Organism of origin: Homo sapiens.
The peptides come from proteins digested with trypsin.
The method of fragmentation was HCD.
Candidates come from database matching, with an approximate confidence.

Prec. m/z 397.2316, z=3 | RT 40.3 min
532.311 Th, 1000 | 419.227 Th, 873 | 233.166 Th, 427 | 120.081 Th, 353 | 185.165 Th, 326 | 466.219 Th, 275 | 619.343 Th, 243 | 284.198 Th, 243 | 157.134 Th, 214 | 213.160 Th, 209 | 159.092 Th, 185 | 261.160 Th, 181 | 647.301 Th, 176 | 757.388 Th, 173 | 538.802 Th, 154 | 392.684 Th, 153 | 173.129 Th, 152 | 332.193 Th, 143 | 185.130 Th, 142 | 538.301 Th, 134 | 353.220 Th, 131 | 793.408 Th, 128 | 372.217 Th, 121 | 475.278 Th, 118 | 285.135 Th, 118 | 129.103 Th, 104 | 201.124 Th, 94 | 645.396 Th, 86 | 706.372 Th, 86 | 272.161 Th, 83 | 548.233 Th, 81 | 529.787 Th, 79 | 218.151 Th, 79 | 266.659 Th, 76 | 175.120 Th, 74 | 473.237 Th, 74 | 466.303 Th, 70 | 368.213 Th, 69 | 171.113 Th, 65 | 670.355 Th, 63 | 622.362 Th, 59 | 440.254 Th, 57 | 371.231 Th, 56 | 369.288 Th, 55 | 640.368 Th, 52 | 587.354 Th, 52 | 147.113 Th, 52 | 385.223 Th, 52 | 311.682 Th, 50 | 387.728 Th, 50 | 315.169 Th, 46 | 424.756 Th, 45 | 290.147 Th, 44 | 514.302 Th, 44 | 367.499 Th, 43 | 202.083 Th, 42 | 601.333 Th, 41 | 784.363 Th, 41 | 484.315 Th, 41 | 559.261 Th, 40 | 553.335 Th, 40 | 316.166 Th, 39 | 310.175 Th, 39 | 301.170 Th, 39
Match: IVALSSSLSNAK (prob. 99%)
Mods: none
Calculated mass: 1188.6714 Da
Mass error: +1.3 ppm
Explained intensity: 56%
Cleavages seen: 11 of 11
Protein match: U5 small nuclear ribonucleoprotein 200 kDa helicase (SNRNP200, O75643)
Precursor neutral mass: 1188.673 Da
Peaks accounted for: 147.113 y1; 218.151 y2; 332.193 y3; 419.227 y4; 532.311 y5; 266.659 y5++; 619.343 y6; 310.175 y6++; 706.372 y7; 793.408 y8; 538.802 y11++; 213.160 b2; 284.198 b3; 484.315 b5; 129.103 y1-H2O; 201.124 y2-NH3; 315.169 y3-NH3; 514.302 y5-H2O; 601.333 y6-H2O; 301.170 y6-H2O++; 466.303 b5-H2O; 553.335 b6-H2O; 640.368 b7-H2O; 185.165 a2; 157.134 internal-AL-CO; 171.113 internal-VA; 185.130 internal-AL; 202.083 internal-SN; 272.161 internal-ALS; 371.231 internal-VALS
Likely co-fragmented peptide: KAESGWFHVEEDR/4 at m/z 398.19, with 175.120 y1; 290.147 y2; 473.237 b5; 548.233 y4; 647.301 y5; 784.363 y6